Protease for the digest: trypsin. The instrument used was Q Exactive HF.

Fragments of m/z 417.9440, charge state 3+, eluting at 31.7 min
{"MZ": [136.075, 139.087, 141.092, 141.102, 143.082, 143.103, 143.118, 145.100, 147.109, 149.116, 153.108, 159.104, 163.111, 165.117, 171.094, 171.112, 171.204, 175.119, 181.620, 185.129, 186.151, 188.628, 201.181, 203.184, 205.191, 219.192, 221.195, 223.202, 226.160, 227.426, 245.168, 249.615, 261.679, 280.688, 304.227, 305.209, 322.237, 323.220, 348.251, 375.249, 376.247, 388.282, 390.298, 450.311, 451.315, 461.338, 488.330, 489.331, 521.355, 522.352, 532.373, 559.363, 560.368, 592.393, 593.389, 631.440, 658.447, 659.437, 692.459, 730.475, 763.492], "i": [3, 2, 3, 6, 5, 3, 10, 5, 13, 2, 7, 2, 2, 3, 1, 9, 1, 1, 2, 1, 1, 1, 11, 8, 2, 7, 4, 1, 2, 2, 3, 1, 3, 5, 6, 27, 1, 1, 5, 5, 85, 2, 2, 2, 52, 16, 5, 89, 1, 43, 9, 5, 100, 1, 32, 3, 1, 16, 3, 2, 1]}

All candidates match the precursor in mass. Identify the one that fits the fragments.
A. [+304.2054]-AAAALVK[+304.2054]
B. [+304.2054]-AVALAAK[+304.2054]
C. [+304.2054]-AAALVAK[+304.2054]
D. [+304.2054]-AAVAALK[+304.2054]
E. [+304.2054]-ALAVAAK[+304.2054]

Candidate E: [+304.2054]-ALAVAAK[+304.2054]. The b and y ion matches total 3 for A, 8 for B, 6 for C, 3 for D and 12 for E.

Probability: 99%
Peak labels: 451.315 is y1, 226.160 is y1++, 522.352 is y2, 261.679 is y2++, 593.389 is y3, 692.459 is y4, 763.492 is y5, 376.247 is b1, 489.331 is b2, 560.368 is b3, 659.437 is b4, 730.475 is b5, 348.251 is a1, 461.338 is a2, 532.373 is a3, 631.440 is a4, 143.082 is internal AA, 143.118 is internal AV-CO, 171.112 is internal AV, 185.129 is internal LA, 305.209 is intact tag